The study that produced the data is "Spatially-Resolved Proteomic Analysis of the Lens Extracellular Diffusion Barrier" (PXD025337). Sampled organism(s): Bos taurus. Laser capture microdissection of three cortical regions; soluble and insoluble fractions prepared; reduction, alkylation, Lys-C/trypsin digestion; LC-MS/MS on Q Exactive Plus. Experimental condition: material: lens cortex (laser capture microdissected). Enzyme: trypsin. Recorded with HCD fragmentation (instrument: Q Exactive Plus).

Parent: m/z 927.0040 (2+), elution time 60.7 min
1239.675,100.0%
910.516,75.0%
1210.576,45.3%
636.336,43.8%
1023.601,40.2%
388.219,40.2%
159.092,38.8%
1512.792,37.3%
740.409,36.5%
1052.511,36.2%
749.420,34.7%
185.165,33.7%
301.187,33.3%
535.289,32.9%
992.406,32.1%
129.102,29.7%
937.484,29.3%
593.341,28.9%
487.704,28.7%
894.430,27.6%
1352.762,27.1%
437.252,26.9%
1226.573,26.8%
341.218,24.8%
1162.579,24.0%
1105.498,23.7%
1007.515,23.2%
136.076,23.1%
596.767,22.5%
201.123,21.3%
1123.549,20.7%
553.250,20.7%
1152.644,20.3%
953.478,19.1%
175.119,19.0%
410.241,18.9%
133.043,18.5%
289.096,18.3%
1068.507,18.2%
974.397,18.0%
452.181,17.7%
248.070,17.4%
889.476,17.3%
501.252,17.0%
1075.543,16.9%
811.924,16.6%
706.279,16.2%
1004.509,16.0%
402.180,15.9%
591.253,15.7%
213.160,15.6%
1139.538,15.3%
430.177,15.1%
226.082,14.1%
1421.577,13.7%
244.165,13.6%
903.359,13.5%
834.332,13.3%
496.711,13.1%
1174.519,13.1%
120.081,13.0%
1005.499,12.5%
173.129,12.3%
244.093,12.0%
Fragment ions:
175.119 y1
437.252 y3
593.341 y5
740.409 y6
910.516 y8
1023.601 y9
1152.644 y10
1239.675 y11
1352.762 y12
1512.792 y13
213.160 b2
341.218 b3
501.252 b4
811.924 y14-H2O++
185.165 a2
402.180 int IQC(cam)
120.081 Imm-F
133.043 Imm-C(cam)
136.076 Imm-Y
Proposed peptide: VIQC(cam)ISELGIFGVYVR
Confidence: high, 99%
Other possibilities: none
Molecular formula: C85H137N21O23S; Calculated mass: 1851.9917 Da; Intensity explained: 37%; Backbone bonds with an ion: 11 of 15; Protein match: Glutathione synthetase (GSS, Q5EAC2); Location: 419-434; Organism: Bos taurus; Measured neutral mass: 1851.993 Da; Order taken from the database: V1-I2, G9-I10, G12-V13, Y14-V15